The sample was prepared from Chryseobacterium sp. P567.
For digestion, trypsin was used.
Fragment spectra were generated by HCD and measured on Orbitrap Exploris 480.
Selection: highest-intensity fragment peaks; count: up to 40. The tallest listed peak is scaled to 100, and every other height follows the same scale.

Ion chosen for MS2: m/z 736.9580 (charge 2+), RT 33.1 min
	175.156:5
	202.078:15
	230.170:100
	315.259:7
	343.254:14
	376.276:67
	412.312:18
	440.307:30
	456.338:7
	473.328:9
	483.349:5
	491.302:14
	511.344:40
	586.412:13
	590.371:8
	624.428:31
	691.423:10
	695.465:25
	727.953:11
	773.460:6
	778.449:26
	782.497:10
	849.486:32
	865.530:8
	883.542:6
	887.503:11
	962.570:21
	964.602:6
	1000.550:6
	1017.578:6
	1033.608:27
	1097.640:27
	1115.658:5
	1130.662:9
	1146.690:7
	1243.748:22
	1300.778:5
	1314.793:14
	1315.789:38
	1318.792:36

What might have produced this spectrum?
(tmt)-PIALASTVDK(tmt)
Conf.: 99%

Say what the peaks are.
230.170 cleaved tag; 376.276 y1+; 511.344 b3+; 849.486 y6+; 624.428 b4+; 440.307 b2+; 1097.640 b9+; 1033.608 y8+; 778.449 y5+; 695.465 b5+; 962.570 y7+; 412.312 a2+; 491.302 y2+; 727.953 prec-H2O++; 782.497 b6+; 691.423 y4+; 590.371 y3+; 865.530 b7-H2O+; 1146.690 y9+; 883.542 b7+; 964.602 b8-H2O+; 483.349 a3+

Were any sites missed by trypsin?
There are none.

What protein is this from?
Flavin reductase family protein (EU348_15495, A0A411DQ53, Chryseobacterium indologenes), residues 26 to 35; the same sequence is also encoded elsewhere (other genes: 5).

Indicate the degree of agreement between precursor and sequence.
The calculated m/z equals 736.9581; accordingly, the error equals -0.1 ppm.

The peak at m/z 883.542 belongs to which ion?
m/z 883.542 = b7+; the first 7 residues (PIALAST), charge 1+.